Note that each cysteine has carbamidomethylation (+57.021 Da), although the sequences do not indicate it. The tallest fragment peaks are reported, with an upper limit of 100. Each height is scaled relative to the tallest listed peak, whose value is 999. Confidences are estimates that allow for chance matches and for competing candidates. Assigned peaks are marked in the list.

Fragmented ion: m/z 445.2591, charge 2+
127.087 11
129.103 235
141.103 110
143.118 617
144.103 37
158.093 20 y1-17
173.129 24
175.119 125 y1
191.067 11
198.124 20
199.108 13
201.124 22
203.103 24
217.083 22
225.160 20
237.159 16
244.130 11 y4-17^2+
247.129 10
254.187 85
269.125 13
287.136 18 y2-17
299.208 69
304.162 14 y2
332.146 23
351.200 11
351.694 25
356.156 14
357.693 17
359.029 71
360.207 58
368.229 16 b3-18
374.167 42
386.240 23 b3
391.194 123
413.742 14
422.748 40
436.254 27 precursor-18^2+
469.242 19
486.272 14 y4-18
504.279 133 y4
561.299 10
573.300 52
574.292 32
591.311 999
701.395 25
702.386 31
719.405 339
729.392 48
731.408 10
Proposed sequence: KKESLER
Posterior probability: 15%
Not ruled out: AVKESSIR - 15%; something unlisted - 70%
Measured neutral mass: 888.504 Da

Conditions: In terms of species, the sample is from Homo sapiens. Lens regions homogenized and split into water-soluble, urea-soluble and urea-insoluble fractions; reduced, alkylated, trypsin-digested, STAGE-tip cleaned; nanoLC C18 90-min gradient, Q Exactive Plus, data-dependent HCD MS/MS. Conditions of this sample: material: lens fiber cells; extract: urea-insoluble fraction. The proteins had been digested by trypsin. Note that fragmentation was by HCD.